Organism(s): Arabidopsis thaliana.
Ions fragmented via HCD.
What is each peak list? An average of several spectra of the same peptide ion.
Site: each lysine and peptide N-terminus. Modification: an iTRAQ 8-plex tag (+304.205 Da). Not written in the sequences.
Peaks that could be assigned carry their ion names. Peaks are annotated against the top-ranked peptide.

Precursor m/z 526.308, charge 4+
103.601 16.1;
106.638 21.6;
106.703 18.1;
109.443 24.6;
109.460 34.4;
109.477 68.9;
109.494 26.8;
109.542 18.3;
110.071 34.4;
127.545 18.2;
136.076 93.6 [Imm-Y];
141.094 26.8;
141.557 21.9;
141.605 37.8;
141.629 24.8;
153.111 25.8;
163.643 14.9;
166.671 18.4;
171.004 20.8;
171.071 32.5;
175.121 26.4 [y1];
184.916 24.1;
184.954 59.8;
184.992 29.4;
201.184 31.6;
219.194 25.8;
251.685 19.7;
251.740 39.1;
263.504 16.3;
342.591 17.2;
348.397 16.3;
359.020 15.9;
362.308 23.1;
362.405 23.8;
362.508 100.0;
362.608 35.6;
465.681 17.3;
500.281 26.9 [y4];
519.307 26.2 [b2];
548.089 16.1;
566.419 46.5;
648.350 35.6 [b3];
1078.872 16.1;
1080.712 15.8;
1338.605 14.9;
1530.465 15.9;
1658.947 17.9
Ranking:
#1 VDEYIVFKPLDR - strong, 90%
Mods: only the fixed ones
Chemical formula: C84[13C]14H156N22[15N]2O26
Monoisotopic mass: 2101.2033 Da
Source protein: Chaperone protein ClpB3, chloroplastic (CLPB3, Q9LF37)
Position in protein: 841-852
Protein's organism: Arabidopsis thaliana
Stretches of unproven order: V1-D2, Y4-K8, P9-D11